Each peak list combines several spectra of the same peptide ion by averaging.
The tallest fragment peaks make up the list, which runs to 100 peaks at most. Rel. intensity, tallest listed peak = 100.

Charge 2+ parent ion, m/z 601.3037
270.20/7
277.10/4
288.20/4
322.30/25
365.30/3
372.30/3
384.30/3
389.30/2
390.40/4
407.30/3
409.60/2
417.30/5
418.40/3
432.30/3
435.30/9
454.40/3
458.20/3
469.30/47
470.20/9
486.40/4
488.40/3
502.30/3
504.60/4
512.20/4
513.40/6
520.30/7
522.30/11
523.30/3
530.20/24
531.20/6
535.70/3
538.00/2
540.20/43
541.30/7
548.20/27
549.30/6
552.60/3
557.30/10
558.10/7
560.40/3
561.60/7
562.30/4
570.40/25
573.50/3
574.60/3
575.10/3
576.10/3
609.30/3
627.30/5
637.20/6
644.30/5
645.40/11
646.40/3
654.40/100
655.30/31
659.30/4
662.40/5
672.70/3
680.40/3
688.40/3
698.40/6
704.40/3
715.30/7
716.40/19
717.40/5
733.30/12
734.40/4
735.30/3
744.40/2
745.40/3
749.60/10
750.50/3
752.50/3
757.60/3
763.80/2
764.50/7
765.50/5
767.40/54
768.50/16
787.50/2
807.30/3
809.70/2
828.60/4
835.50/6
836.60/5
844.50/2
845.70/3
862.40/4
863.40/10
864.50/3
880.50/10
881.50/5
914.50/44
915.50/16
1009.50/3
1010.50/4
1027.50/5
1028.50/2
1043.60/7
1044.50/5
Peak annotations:
322.30,y2
469.30,y3
540.20,y4
654.40,y5
767.40,y6
914.50,y7
1043.60,y8
288.20,b3
435.30,b4
548.20,b5
662.40,b6
733.30,b7
880.50,b8
1027.50,b9
270.20,b3-18
417.30,b4-18
530.20,b5-18
644.30,b6-18
645.40,b6-17
716.40,b7-17
862.40,b8-18
863.40,b8-17
1009.50,b9-18
1010.50,b9-17
407.30,a4
522.30,y4-18 or y8^2
470.20,y3 M+1
531.20,b5-18 M+1
541.30,y4 M+1
549.30,b5 M+1
646.40,b6-17 M+1
655.30,y5 M+1
717.40,b7-17 M+1
734.40,b7 M+1
768.50,y6 M+1
864.50,b8-17 M+1
881.50,b8 M+1
915.50,y7 M+1
1028.50,b9 M+1
1044.50,y8 M+1
ID: GTEFLNAFFR
Confidence: confident
Close rivals: none close
Share of listed intensity explained: 71%; From protein: Histidine/lysine/arginine/ornithine transport system permease protein HisM (hisM, P0AEU3); Taxon: Escherichia coli

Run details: Species of origin: Escherichia coli. Fragmented by CID. Low-resolution MS/MS; allow 0.5 m/z on fragment masses.